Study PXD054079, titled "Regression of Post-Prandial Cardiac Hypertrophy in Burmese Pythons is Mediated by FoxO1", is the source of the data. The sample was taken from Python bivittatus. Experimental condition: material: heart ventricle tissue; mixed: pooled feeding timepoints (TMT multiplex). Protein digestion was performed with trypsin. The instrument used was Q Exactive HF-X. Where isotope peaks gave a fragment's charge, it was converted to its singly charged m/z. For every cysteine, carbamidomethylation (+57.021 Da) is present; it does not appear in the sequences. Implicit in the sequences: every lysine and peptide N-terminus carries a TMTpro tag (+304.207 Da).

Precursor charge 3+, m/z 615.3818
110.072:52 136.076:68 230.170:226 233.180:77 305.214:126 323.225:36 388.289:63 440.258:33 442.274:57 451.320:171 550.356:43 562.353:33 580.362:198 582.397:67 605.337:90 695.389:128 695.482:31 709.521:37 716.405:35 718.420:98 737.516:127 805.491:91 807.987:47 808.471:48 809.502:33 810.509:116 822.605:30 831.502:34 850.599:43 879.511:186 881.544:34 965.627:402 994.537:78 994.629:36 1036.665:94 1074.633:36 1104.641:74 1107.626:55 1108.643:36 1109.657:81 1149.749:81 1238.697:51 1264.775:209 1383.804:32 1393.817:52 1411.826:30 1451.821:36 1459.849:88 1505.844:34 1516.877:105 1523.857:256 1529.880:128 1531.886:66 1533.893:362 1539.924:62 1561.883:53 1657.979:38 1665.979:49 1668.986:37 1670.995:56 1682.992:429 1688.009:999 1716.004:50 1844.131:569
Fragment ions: 451.320 y_1 +K; 580.362 y_2 +E; 695.389 y_3 +D; 808.471 y_4 +L; 879.511 y_5 +A; 440.258 y_5^2; 994.537 y_6 +D; 1107.626 y_7 +I; 737.516 b_1 +K; 850.599 b_2 +I; 965.627 b_3 +D; 1036.665 b_4 +A; 1149.749 b_5 +L; 1264.775 b_6 +D; 1393.817 b_7 +E; 562.353 y_2-H2O; 709.521 a_1; 822.605 a_2; 1844.131 p; 305.214 whole tag
Ranked matches:
#1 KIDALDEK (confidence 99%)
Chemical formula: C64[13C]21H145N13[15N]6O24; Intensity explained: 37%; Protein match: Laminin subunit alpha-4 (LAMA4, A0A9F2R0Q6); Observed mass: 1843.124 Da; Residues the ladder does not order: none